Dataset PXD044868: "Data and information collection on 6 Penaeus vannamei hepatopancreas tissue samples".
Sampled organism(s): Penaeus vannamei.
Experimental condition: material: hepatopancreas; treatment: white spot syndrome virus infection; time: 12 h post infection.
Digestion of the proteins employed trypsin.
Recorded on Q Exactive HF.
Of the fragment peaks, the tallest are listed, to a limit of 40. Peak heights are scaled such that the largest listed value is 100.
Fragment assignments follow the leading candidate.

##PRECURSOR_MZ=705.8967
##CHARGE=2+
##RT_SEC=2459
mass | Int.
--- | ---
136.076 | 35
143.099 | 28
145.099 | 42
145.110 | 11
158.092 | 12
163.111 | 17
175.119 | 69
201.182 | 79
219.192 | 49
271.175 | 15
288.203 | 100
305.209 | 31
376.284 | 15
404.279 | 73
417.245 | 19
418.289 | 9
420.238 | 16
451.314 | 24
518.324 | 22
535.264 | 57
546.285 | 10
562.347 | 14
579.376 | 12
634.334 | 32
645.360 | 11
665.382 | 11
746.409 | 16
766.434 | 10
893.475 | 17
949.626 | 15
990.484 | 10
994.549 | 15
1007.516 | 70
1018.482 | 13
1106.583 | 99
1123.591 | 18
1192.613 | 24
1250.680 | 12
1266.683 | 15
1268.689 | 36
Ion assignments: 158.092 [y1-NH3], 175.119 [y1], 271.175 [y2-NH3], 288.203 [y2], 376.284 [a1], 404.279 [b1], 417.245 [y3], 518.324 [b2], 546.285 [y4], 645.360 [y5], 665.382 [b3], 746.409 [y6], 766.434 [b4], 893.475 [y7], 990.484 [y8-NH3], 994.549 [b6], 1007.516 [y8], 1106.583 [b7-NH3], 1123.591 [b7]
Plausible peptides:
  [+304.2054]-VNFTVEEIR | 99%
Cleavages seen: 8 of 8
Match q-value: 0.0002
Neutral mass: 1409.779 Da